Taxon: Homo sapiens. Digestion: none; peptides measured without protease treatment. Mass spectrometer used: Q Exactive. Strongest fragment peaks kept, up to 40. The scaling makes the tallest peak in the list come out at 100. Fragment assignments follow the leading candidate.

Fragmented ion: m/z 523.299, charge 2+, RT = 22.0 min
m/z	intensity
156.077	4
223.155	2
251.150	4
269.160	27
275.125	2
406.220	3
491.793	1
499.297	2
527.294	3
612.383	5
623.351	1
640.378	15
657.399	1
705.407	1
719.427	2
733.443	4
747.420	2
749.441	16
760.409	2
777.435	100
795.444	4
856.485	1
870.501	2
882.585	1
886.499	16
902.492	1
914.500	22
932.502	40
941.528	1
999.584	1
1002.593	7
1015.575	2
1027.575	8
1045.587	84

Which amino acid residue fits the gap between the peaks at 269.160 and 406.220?
Delta = 137.060; match: histidine (H) (residue mass 137.059).

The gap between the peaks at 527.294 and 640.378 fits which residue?
The difference is 113.084, which corresponds to leucine or isoleucine (L/I), residue mass 113.084.

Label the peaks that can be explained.
251.150  y2-H2O
269.160  y2
275.125  int(HH)
406.220  y3
499.297  a5
527.294  b5
612.383  a6
623.351  b6-NH3
640.378  b6
705.407  y6
749.441  a7
760.409  b7-NH3
777.435  b7
886.499  a8
914.500  b8
941.528  y8-NH3
1045.587  precursor

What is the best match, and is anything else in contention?
SPRSVIHHL [confident, 99%]

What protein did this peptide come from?
Elongator complex protein 1 (ELP1, O95163), residues 523 to 531.